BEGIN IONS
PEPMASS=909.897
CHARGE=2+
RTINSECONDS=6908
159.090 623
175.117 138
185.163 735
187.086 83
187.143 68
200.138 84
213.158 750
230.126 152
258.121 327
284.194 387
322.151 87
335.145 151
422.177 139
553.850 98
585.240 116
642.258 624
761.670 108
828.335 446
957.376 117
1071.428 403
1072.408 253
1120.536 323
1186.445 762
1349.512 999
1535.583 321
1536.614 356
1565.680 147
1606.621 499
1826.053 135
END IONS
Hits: {"LVAWYDNEWGYSC(cam)R": "99%"}
Mods: carbamidomethylation on C13; Calculated mass: 1817.7832 Da; Matched intensity: 82%; Bond coverage: 12 of 13; Order not shown by the fragments: L1-V2
Identified fragments: 1349.512 -> y10, 1186.445 -> y9, 213.158 -> b2, 185.163 -> a2, 642.258 -> y5, 159.090 -> imm(W), 1606.621 -> y12, 828.335 -> y6, 1071.428 -> y8, 284.194 -> b3, 258.121 -> internal AW, 1535.583 -> y11, 230.126 -> internal AW-CO, 335.145 -> y2, 422.177 -> y3, 175.117 -> y1, 957.376 -> y7, 585.240 -> y4

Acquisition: Protein cleavage by trypsin. What were the spectra measured on? Q Exactive.